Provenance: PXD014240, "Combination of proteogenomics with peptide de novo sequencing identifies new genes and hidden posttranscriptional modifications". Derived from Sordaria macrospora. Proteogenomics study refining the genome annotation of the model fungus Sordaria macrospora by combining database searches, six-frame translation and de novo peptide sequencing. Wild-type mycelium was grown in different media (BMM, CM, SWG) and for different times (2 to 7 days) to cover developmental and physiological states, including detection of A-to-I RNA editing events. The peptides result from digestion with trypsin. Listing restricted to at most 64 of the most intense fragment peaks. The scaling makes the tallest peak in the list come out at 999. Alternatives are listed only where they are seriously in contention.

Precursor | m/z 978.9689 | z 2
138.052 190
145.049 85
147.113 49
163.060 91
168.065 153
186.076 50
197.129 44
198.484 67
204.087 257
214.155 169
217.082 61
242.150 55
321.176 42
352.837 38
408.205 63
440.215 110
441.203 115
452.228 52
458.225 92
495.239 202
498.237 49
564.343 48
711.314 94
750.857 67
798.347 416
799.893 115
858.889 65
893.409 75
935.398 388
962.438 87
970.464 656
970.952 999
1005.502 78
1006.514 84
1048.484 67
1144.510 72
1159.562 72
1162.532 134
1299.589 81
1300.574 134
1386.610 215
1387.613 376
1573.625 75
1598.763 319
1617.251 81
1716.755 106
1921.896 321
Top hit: QITDISHNLHSSESSSSK
Reliability: secure, 99%
Theoretical neutral mass: 1955.9185 Da | Mass error: +2.4 ppm | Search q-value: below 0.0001 | Observed mass: 1955.923 Da
Fragment matches: 147.113 -> y1, 214.155 -> a2, 217.082 -> TD internal, 242.150 -> b2, 321.176 -> y3, 408.205 -> y4, 440.215 -> b4-H2O, 441.203 -> b4-NH3, 458.225 -> b4, 495.239 -> y5, 711.314 -> y7, 798.347 -> y8, 935.398 -> y9, 1005.502 -> b9-NH3, 1006.514 -> b9-NH3 isotope, 1048.484 -> y10, 1144.510 -> y11-H2O, 1162.532 -> y11, 1299.589 -> y12, 1386.610 -> y13